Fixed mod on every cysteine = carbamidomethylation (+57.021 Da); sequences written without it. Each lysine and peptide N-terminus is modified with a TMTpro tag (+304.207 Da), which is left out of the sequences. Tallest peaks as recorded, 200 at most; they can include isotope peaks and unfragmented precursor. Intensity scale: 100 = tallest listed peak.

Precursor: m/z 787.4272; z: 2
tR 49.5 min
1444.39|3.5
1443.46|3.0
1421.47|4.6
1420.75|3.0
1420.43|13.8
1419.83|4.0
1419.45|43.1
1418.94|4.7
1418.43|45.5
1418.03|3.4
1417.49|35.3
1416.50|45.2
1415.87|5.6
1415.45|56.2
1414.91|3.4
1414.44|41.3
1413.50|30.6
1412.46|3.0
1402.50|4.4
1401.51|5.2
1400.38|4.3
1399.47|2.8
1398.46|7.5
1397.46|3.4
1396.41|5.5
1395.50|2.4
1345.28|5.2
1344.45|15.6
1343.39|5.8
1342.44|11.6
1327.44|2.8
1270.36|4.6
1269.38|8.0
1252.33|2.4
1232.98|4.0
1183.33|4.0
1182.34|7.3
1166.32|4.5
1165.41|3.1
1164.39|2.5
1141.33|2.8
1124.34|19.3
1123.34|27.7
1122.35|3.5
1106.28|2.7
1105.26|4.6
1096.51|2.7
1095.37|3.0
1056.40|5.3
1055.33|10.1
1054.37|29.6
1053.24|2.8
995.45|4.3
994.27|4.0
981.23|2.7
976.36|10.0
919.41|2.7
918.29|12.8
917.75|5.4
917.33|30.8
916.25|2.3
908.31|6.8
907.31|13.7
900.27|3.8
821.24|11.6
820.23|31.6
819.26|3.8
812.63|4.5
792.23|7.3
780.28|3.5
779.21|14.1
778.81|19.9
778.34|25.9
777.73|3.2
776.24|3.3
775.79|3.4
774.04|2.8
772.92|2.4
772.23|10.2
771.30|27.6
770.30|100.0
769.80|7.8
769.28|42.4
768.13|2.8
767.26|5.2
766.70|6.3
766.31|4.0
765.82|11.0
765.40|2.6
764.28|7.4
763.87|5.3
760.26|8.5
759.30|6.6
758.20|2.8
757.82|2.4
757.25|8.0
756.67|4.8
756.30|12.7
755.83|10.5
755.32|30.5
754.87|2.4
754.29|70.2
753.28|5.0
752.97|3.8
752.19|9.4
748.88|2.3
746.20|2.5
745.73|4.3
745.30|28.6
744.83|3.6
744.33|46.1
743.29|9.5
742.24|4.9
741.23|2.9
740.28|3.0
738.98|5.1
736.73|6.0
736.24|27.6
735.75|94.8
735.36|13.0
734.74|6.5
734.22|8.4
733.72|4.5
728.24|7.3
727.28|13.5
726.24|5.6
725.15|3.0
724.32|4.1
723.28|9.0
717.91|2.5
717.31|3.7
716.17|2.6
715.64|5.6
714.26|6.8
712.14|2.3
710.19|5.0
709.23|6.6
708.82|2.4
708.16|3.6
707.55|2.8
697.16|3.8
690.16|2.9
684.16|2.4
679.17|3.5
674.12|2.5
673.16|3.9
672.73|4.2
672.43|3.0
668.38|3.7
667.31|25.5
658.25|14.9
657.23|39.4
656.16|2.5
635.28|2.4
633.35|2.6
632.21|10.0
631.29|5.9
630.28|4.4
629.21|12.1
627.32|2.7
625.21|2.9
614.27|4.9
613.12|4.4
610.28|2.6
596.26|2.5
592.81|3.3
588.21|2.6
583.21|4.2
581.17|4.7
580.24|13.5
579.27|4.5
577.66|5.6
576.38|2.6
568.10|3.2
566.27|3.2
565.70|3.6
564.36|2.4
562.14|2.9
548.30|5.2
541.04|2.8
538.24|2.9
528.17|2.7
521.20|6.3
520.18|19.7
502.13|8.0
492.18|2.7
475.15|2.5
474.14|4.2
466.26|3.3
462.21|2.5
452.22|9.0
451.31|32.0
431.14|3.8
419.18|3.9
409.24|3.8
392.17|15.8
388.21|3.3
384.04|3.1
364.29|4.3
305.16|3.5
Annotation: b1 392.17 | y1 451.31 | y1 13C 452.22 | a2 492.18 | b2-H2O 502.13 | b2 520.18 | b2 13C 521.20 | y2 580.24 | y2 13C 581.17 | a3 629.21 | b3 657.23 | b3 13C 658.25 | y3 667.31 | y3 13C 668.38 | y4-H2O 736.24 | y4 754.29 | precursor-H2O^2 778.34 | b4 820.23 | b4 13C 821.24 | b5 907.31 | b5 13C 908.31 | y5 917.33 | b6-H2O 976.36 | b6 994.27 | y6 1054.37 | y6 13C 1055.33 | b7 1123.34 | b7 13C 1124.34
Candidate: SQHYSSEK
Estimated confidence: secure
Modified residues: only the fixed ones; Formula: C56[13C]14H110N14[15N]4O22; Matched intensity: 27%; Backbone bonds with an ion: 7 of 7; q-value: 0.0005; Neutral mass: 1572.840 Da; Order not shown by the fragments: none

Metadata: organism=Homo sapiens. Photoaffinity-labeled proteins digested with trypsin (or CULT cleavage), desalted; nanoLC C18 or μPAC column, Orbitrap Fusion Lumos data-dependent acquisition with HCD/CID fragmentation. Proteins were proteolysed with trypsin. MS instrument: Orbitrap Fusion Lumos | fragmentation: CID. Fragment m/z values are accurate only to about 0.5.